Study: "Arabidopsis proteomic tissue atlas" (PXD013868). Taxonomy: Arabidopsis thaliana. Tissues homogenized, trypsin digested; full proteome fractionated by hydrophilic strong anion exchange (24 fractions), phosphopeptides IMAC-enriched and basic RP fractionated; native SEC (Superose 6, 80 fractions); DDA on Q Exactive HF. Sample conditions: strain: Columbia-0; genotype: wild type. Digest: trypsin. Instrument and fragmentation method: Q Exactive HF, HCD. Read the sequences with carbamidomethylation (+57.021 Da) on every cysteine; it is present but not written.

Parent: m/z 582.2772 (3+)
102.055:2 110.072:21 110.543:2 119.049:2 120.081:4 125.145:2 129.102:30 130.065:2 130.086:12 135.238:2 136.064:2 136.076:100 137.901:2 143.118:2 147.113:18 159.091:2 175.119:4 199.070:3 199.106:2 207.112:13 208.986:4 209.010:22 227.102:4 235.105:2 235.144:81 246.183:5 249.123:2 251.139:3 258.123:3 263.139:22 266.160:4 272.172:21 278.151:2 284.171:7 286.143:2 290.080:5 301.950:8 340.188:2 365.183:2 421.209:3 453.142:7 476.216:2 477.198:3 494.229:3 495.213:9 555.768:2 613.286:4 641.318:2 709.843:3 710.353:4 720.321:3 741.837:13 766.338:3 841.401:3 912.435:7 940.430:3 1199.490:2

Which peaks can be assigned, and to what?
147.113: y1 +K
284.171: y2 +H
278.151: y5++ +EAA
940.430: y8 +HM[Oxidation]T
555.768: y10++ +GL
613.286: y11++ +D
741.837: y13++ +AW
263.139: b2 +YV
129.102: y1-H2O
130.086: y1-NH3
266.160: y2-H2O
709.843: y13-CH4SO++
235.144: a2
258.123: int AW
102.055: immonium E
110.072: immonium H
136.076: immonium Y
159.091: immonium W

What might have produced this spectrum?
#1 YVAWDGLHM[Oxidation]TEAAHK	99%

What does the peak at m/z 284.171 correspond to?
You are looking at y2 at m/z 284.171, which corresponds to the last 2 residues (HK), charge 1+.